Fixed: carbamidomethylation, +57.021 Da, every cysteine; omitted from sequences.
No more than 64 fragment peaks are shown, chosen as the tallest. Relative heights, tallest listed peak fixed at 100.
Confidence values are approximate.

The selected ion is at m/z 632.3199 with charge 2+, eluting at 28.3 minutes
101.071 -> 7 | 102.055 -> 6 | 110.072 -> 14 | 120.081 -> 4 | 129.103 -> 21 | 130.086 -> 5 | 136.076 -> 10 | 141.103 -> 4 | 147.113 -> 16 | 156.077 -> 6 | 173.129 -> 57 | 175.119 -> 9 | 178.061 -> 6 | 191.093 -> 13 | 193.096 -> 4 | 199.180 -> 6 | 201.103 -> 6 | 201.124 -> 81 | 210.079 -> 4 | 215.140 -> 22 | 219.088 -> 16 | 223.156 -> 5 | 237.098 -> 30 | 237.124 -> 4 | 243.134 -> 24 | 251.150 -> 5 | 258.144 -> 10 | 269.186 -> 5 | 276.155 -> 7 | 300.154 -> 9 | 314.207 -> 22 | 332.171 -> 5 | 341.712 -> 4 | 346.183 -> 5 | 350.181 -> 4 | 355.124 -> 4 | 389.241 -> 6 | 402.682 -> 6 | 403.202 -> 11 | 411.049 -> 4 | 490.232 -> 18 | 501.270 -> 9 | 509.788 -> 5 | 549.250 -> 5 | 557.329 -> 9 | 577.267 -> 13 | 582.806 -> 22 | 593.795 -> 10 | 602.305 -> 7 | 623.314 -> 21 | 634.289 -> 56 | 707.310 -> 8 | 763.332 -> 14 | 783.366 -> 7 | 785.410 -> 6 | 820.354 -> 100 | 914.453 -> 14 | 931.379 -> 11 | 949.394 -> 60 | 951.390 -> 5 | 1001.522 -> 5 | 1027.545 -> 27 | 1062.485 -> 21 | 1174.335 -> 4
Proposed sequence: [Acetyl]-GHLENNPALEK - 0.75
Peak labels: 102.055 imm. E | 110.072 imm. H | 129.103 y1-H2O | 130.086 y1-NH3 | 147.113 y1 | 219.088 b2-H2O | 237.098 b2 | 258.144 y2-H2O | 276.155 y2 | 332.171 b3-H2O | 350.181 b3 | 389.241 y3 | 402.682 b7++ | 557.329 y5 | 582.806 y10++ | 623.314 parent-H2O++ | 707.310 b6 | 785.410 y7 | 914.453 y8 | 1027.545 y9

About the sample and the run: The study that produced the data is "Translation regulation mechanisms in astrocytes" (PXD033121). The sample was taken from Mus musculus. Digested with trypsin. Instrument: Q Exactive HF (fragmentation by HCD).